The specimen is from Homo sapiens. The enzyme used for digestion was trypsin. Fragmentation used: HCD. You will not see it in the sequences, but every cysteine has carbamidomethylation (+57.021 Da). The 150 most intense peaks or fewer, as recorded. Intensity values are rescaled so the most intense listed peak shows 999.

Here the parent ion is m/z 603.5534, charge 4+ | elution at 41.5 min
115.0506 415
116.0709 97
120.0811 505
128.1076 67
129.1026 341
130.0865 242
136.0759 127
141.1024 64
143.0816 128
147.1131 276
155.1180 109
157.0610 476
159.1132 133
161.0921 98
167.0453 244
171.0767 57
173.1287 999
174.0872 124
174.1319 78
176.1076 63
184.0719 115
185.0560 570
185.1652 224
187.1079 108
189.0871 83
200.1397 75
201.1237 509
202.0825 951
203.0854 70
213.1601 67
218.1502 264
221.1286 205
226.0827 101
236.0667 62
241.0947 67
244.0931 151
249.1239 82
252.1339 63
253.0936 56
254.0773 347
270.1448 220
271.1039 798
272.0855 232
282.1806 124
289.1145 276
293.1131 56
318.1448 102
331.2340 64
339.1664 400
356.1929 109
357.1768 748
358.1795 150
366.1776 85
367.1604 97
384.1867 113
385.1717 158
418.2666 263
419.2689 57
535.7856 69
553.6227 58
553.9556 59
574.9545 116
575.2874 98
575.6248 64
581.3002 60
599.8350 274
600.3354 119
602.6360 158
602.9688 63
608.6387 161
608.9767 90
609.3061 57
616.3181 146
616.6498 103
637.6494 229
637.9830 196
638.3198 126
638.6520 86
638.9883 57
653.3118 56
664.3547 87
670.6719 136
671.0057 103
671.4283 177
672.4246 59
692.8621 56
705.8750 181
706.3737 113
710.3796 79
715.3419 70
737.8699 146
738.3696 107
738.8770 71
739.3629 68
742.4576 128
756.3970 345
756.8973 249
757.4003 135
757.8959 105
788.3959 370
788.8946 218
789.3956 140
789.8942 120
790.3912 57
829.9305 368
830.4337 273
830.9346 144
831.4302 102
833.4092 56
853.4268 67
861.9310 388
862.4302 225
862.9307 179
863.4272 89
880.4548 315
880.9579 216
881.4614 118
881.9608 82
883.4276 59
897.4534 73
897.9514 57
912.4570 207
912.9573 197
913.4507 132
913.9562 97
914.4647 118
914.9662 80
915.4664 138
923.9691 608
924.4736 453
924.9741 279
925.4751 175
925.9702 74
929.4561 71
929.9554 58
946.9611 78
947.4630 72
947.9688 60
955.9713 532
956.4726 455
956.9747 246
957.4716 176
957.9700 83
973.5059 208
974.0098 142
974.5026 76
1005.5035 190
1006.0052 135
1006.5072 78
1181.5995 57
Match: SNSLVSTFTM(ox)EKRGFYESLAK (99%)
Modifications: oxidation on M10
Theoretical neutral mass: 2410.1839 Da
Mass error: +0.3 ppm
Protein: Pleckstrin homology domain-containing family A member 1 (PLEKHA1, Q9HB21)
Ions assigned: 120.0811 = imm. F, 129.1026 = y1-H2O, 130.0865 = y1-NH3, 136.0759 = imm. Y, 147.1131 = y1, 159.1132 = internal VS-CO, 161.0921 = internal ST-CO, 171.0767 = internal ST-H2O, 174.0872 = a2, 184.0719 = b2-H2O, 185.0560 = b2-NH3, 185.1652 = internal LV-CO, 187.1079 = internal VS, 189.0871 = internal ST, 200.1397 = y2-H2O, 201.1237 = y2-NH3, 202.0825 = b2, 203.0854 = b2 M+1, 213.1601 = internal LV, 218.1502 = y2, 221.1286 = internal TF-CO, 249.1239 = internal TF, 271.1039 = b3-H2O, 272.0855 = b3-NH3, 289.1145 = b3, 293.1131 = internal YE, 331.2340 = y3, 384.1867 = b4-H2O, 385.1717 = b4-NH3, 418.2666 = y4, 419.2689 = y4 M+1, 535.7856 = y9²⁺, 574.9545 = y14³⁺, 575.2874 = y14³⁺ M+1, 575.6248 = y14³⁺ M+2, 599.8350 = y10²⁺, 600.3354 = y10²⁺ M+1, 608.6387 = y15³⁺, 608.9767 = y15³⁺ M+1, 609.3061 = y15³⁺ M+2, 637.6494 = y16³⁺, 637.9830 = y16³⁺ M+1, 638.3198 = y16³⁺ M+2, 638.6520 = y16³⁺ M+3, 664.3547 = y11²⁺, 670.6719 = y17³⁺, 671.0057 = y17³⁺ M+1, 705.8750 = y12-CH4SO²⁺, 706.3737 = y12-CH4SO²⁺ M+1, 710.3796 = y6, 737.8699 = y12²⁺, 738.3696 = y12²⁺ M+1, 738.8770 = y12²⁺ M+2, 756.3970 = y13-CH4SO²⁺, 756.8973 = y13-CH4SO²⁺ M+1, 757.4003 = y13-CH4SO²⁺ M+2, 757.8959 = y13-CH4SO²⁺ M+3, 788.3959 = y13²⁺, 788.8946 = y13²⁺ M+1, 789.3956 = y13²⁺ M+2, 789.8942 = y13²⁺ M+3, 829.9305 = y14-CH4SO²⁺, 830.4337 = y14-CH4SO²⁺ M+1, 830.9346 = y14-CH4SO²⁺ M+2, 831.4302 = y14-CH4SO²⁺ M+3, 861.9310 = y14²⁺, 862.4302 = y14²⁺ M+1, 862.9307 = y14²⁺ M+2, 863.4272 = y14²⁺ M+3, 880.4548 = y15-CH4SO²⁺, 880.9579 = y15-CH4SO²⁺ M+1, 881.4614 = y15-CH4SO²⁺ M+2, 881.9608 = y15-CH4SO²⁺ M+3, 912.4570 = y15²⁺, 912.9573 = y15²⁺ M+1, 913.4507 = y15²⁺ M+2, 913.9562 = y15²⁺ M+3, 923.9691 = y16-CH4SO²⁺, 924.4736 = y16-CH4SO²⁺ M+1, 924.9741 = y16-CH4SO²⁺ M+2, 925.4751 = y16-CH4SO²⁺ M+3, 946.9611 = y16-H2O²⁺, 947.4630 = y16-H2O²⁺ M+1, 947.9688 = y16-H2O²⁺ M+2, 955.9713 = y16²⁺, 956.4726 = y16²⁺ M+1, 956.9747 = y16²⁺ M+2, 957.4716 = y16²⁺ M+3, 973.5059 = y17-CH4SO²⁺, 974.0098 = y17-CH4SO²⁺ M+1, 1005.5035 = y17²⁺, 1006.0052 = y17²⁺ M+1, 1006.5072 = y17²⁺ M+2